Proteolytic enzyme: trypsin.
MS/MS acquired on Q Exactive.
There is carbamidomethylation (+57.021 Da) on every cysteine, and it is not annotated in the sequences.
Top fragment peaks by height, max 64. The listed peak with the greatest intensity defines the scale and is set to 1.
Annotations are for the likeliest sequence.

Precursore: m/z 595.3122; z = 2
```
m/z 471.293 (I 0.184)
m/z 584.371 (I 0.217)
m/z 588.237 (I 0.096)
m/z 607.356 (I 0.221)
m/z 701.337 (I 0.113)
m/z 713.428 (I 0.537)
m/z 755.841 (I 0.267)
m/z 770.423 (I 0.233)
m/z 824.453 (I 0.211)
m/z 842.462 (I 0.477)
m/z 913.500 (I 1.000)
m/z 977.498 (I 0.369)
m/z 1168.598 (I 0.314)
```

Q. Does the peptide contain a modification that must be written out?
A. None to report.

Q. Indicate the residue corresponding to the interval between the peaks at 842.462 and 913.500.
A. The separation is 71.038, consistent with alanine (A) at residue mass 71.037.

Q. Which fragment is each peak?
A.
y4	471.293
y7-H2O	824.453
y7	842.462
y8	913.500

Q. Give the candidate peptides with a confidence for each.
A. EFAEELNLPK - 0.99

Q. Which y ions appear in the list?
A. y4, y7 and y8.

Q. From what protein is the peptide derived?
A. AIG2-like protein D (AIG2LD, A8MRP2), residues 140 to 149; it is shared, with other genes numbering 1.